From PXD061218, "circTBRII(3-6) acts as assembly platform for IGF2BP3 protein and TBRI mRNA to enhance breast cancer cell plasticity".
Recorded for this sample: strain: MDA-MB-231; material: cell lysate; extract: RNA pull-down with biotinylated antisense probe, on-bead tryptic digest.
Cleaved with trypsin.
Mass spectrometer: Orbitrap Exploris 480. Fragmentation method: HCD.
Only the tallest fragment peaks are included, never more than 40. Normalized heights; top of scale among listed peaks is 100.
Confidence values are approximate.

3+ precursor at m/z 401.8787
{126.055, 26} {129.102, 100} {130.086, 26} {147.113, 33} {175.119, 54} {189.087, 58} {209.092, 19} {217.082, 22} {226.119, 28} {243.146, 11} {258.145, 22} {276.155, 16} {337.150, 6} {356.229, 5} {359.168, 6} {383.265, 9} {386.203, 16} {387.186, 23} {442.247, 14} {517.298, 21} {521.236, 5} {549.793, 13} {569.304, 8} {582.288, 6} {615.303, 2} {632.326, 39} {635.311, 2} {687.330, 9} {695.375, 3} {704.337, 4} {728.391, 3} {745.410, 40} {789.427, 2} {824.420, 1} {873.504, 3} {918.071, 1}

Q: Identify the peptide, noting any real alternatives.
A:
  SENKLDIQEK (firm, 99%)

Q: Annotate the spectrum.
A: 147.113 y1 +K; 276.155 y2 +E; 517.298 y4 +IQ; 632.326 y5 +D; 745.410 y6 +L; 873.504 y7 +K; 217.082 b2 +SE; 687.330 b6; 129.102 y1-H2O; 130.086 y1-NH3; 258.145 y2-H2O; 386.203 y3-H2O; 387.186 y3-NH3; 615.303 y5-NH3; 549.793 y9-H2O²⁺; 189.087 a2; 243.146 int NK; 356.229 int NKL

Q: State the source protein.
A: ATP-dependent DNA/RNA helicase DHX36 (DHX36, Q9H2U1), residues 136 to 145.

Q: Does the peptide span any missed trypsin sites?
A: No cut occurred after K4, so the count is 1.

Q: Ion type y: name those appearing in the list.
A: y1, y2, y4, y5, y6 and y7.

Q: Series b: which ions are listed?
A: b2 and b6.